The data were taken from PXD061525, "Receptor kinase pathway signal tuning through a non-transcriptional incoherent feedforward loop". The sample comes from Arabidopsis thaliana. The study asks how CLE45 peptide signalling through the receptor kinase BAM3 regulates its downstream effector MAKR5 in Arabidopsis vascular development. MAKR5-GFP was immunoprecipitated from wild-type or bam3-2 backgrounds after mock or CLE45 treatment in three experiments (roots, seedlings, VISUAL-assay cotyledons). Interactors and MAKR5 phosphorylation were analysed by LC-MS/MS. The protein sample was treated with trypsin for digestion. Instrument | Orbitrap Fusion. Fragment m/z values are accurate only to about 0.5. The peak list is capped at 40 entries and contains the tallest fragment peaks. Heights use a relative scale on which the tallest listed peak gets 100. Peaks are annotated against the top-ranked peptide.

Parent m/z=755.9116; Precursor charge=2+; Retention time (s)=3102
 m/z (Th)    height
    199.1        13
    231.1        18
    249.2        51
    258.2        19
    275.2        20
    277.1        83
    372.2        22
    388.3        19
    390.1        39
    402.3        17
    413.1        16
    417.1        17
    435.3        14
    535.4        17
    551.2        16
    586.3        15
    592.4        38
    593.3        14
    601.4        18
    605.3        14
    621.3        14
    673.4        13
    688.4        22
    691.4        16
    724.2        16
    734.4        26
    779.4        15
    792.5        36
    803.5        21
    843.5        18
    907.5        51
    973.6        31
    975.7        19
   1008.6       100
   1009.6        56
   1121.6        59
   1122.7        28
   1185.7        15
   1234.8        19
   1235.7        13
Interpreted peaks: 275.2 -> y2 | 388.3 -> y3 | 535.4 -> y4 | 592.4 -> y5 | 792.5 -> y7 | 907.5 -> y8 | 1008.6 -> y9 | 1121.6 -> y10 | 1234.8 -> y11 | 277.1 -> b2 | 390.1 -> b3 | 258.2 -> y2-NH3 | 673.4 -> y6-H2O | 372.2 -> b3-H2O | 586.3 -> b5-H2O | 249.2 -> a2 | 691.4 -> y6 or y12++ | 593.3 -> y5 isotope | 1009.6 -> y9 isotope | 1122.7 -> y10 isotope | 1235.7 -> y11 isotope
Call: EFLLTDTVGFIQK [99%]
PTMs: none | Mass error: +0.5 ppm | Observed mass: 1509.809 Da